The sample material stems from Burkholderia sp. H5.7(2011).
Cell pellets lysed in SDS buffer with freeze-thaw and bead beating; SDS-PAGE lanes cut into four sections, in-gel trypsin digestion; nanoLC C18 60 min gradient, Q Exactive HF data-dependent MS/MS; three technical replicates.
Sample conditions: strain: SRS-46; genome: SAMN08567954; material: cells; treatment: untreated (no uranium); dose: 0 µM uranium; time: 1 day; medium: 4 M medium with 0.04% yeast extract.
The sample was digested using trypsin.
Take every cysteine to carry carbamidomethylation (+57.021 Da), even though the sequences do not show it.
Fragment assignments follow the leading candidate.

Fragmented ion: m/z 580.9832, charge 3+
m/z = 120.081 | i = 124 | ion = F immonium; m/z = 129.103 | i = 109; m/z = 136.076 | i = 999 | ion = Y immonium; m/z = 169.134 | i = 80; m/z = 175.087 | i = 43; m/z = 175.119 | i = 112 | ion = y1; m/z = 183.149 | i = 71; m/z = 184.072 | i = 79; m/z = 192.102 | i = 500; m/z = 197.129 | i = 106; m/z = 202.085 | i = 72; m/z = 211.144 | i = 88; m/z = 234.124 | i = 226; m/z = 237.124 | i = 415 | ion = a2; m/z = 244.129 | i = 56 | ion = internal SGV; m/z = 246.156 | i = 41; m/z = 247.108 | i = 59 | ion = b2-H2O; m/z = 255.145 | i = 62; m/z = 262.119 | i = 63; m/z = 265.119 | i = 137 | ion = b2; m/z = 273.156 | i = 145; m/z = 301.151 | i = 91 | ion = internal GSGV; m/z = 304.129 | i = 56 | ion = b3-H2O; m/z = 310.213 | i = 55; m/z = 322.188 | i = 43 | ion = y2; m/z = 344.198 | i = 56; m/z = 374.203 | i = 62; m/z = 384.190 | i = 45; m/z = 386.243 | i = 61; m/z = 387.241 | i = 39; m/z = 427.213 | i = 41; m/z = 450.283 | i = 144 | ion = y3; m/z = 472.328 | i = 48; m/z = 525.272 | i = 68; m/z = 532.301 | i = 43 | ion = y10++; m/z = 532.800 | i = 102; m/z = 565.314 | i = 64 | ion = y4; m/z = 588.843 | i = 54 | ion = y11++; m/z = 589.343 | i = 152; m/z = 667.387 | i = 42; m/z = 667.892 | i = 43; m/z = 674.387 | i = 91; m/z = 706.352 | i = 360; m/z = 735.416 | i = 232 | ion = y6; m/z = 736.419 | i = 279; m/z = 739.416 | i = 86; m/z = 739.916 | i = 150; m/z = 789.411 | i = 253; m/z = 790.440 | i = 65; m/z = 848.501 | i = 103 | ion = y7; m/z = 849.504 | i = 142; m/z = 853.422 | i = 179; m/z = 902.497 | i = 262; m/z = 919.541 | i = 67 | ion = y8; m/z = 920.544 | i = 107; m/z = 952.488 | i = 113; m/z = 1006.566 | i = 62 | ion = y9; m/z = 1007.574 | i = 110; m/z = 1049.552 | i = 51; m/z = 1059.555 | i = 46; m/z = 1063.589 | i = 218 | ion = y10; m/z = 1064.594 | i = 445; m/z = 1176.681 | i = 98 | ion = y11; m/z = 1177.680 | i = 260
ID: YTGSGVLGSALGLDKFR
Probability correct: 0.99
Runners-up: none close
Mods: none
Elemental formula: C78H125N21O24
Monoisotopic mass: 1739.9206 Da
Precursor neutral mass: 1739.928 Da
Residues the ladder does not order: Y1-T2, G3-V6, G12-L13